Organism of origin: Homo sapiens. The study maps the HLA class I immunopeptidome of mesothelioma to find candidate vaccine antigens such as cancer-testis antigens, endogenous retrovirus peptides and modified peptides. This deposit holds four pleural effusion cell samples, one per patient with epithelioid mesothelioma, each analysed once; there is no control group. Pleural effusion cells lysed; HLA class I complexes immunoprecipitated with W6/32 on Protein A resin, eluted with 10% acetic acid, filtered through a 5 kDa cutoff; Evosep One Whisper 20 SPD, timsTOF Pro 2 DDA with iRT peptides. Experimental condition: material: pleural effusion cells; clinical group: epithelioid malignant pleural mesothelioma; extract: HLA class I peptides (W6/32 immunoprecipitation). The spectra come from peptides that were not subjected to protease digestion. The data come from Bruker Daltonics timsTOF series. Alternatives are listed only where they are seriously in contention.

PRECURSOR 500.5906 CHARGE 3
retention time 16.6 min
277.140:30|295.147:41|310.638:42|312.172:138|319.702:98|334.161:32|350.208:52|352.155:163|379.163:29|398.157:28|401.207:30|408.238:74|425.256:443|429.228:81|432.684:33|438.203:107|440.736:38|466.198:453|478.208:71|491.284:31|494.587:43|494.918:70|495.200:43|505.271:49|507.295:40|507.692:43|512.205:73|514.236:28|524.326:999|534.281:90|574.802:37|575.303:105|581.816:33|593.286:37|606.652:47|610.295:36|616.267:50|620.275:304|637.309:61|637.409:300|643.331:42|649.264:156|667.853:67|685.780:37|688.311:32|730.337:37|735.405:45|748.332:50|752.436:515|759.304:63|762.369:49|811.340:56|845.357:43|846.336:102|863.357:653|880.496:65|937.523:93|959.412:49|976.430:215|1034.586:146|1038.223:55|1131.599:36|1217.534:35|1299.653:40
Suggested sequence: DVHNPGQDLVIHR (prob. 0.99)
Calculated monoisotopic mass: 1498.7641 Da
Cleavages seen: 10 of 12
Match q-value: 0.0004
From protein: General transcription factor 3C polypeptide 4 (GTF3C4, Q9UKN8)
Location: 94-106
Matched peaks:
295.147 y2-NH3+
310.638 b6++
312.172 y2+
352.155 b3+
398.157 PGQD internal
408.238 y3-NH3+
425.256 y3+
429.228 y11+++
438.203 a4+
440.736 y7++
466.198 b4+
494.587 p-H2O+++
494.918 p-NH3+++
507.295 y4-NH3+
524.326 y4+
574.802 y10++
620.275 b6+
637.409 y5+
643.331 y11++
730.337 b7-H2O+
735.405 y6-NH3+
748.332 b7+
752.436 y6+
845.357 b8-H2O+
846.336 b8-NH3+
863.357 b8+
880.496 y7+
937.523 y8+
959.412 b9-NH3+
976.430 b9+
1034.586 y9+
1131.599 y10-NH3+